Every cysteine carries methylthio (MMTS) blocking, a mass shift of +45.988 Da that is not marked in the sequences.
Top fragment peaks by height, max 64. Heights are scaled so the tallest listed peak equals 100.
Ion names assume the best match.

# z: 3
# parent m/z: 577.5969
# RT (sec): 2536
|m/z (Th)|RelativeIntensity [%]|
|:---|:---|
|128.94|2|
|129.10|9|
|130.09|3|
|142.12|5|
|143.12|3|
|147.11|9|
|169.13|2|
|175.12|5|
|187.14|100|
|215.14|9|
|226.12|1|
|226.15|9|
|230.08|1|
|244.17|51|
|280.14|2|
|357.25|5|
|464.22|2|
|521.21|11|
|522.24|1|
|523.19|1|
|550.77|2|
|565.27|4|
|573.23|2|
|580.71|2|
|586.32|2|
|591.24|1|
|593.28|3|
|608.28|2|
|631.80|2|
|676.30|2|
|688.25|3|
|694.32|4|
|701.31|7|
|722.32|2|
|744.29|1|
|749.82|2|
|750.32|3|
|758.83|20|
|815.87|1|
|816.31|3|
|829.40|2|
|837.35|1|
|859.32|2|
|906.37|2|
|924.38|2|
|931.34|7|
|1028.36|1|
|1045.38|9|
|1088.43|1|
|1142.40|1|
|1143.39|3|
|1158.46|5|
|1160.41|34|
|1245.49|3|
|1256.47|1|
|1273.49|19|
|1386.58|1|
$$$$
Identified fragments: 147.11: y1 +K, 244.17: y2 +P, 357.25: y3 +L, 586.32: y5 +ND, 829.40: y8 +GAD, 550.77: y10²⁺ +RN(+0.98), 608.28: y11²⁺ +D, 701.31: y13²⁺ +GE, 758.83: y14²⁺ +D, 215.14: b2 +TI, 129.10: y1-H2O, 130.09: y1-NH3, 226.15: y2-H2O, 749.82: y14-H2O²⁺, 750.32: y14-NH3²⁺, 187.14: a2, 230.08: DN internal
First choice: TIDGEDRN(+0.98)GADNDLPK
Match confidence: almost certain, 98%
Formula: C69H111N21O31
Theoretical neutral mass: 1729.7755 Da
Share of listed intensity explained: 60%
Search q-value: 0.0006
Measured neutral mass: 1729.769 Da

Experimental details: Sample source (organism): Marchantia polymorpha. Peptides were generated by digestion with trypsin. Instrument: Orbitrap Exploris 480, HCD.